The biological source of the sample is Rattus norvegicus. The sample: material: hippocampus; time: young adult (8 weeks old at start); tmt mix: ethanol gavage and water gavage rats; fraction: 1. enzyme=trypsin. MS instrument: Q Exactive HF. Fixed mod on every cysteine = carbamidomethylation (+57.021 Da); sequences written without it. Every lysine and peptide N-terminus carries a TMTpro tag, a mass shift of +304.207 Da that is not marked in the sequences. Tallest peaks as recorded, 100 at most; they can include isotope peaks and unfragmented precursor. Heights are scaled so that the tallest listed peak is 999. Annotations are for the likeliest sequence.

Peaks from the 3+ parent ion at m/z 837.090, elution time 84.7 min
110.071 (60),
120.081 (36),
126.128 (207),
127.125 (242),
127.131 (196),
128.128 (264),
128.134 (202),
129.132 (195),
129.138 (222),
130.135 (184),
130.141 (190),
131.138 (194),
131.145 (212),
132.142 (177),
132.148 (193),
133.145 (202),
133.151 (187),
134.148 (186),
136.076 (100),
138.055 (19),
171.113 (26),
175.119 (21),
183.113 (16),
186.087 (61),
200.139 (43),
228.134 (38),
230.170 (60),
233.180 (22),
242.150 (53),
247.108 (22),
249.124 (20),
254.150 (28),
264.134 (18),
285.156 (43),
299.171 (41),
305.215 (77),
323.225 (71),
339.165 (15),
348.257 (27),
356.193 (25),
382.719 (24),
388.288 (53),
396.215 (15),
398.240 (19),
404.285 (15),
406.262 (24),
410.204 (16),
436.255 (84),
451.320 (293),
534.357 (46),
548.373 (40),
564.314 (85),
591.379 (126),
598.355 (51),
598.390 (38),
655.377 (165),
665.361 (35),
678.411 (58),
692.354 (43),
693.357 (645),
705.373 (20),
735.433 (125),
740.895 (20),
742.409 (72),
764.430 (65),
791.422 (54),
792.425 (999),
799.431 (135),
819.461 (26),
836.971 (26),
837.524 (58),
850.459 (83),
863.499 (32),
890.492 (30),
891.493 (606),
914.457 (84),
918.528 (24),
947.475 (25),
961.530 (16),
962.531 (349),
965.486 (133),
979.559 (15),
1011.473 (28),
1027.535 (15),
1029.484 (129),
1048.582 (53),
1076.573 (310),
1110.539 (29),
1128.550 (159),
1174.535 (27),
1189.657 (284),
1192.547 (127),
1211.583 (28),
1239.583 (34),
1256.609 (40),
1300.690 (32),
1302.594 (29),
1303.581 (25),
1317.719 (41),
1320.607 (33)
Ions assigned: 451.32 is y1 +K, 598.36 is y2 +M[Oxidation], 655.38 is y3 +G, 742.41 is y4 +S, 799.43 is y5 +G, 914.46 is y6 +D, 1029.48 is y7 +D, 1192.55 is y8 +Y, 1320.61 is y9 +Q, 436.26 is b1 +M, 564.31 is b2 +Q, 693.36 is b3 +E, 792.43 is b4 +V, 891.49 is b5 +V, 962.53 is b6 +A, 1076.57 is b7 +N, 1189.66 is b8 +L, 1317.72 is b9 +Q, 534.36 is y2-CH4SO, 591.38 is y3-CH4SO, 678.41 is y4-CH4SO, 735.43 is y5-CH4SO, 850.46 is y6-CH4SO, 965.49 is y7-CH4SO, 1011.47 is y7-H2O, 1128.55 is y8-CH4SO, 1174.54 is y8-H2O, 1256.61 is y9-CH4SO, 1302.59 is y9-H2O, 1303.58 is y9-NH3, 1300.69 is b9-NH3, 665.36 is a3, 764.43 is a4, 863.50 is a5, 1048.58 is a7, 171.11 is int. VA, 186.09 is int. AN, 200.14 is int. NL-CO, 228.13 is int. NL, 242.15 is int. LQ, 285.16 is int. VAN, 299.17 is int. ANL, 356.19 is int. NLQ, 398.24 is int. VANL, 136.08 is immonium Y, 305.22 is tag ion, 126.13 is reporter, 127.13 is reporter, 127.13 is reporter, 128.13 is reporter, 128.13 is reporter, 129.13 is reporter, 129.14 is reporter, 130.14 is reporter, 130.14 is reporter, 131.14 is reporter, 131.15 is reporter, 132.14 is reporter, 132.15 is reporter, 133.15 is reporter, 133.15 is reporter, 134.15 is reporter
Shortlist:
  MQEVVANLQYDDGSGM[Oxidation]K (0.99)
Modified residues: oxidation on M16
Molecular formula: C94[13C]14H175N23[15N]4O36S2
Monoisotopic mass: 2508.2486 Da
Organism: Rattus norvegicus
Neutral mass: 2508.248 Da
Order not fixed by the main ion series: none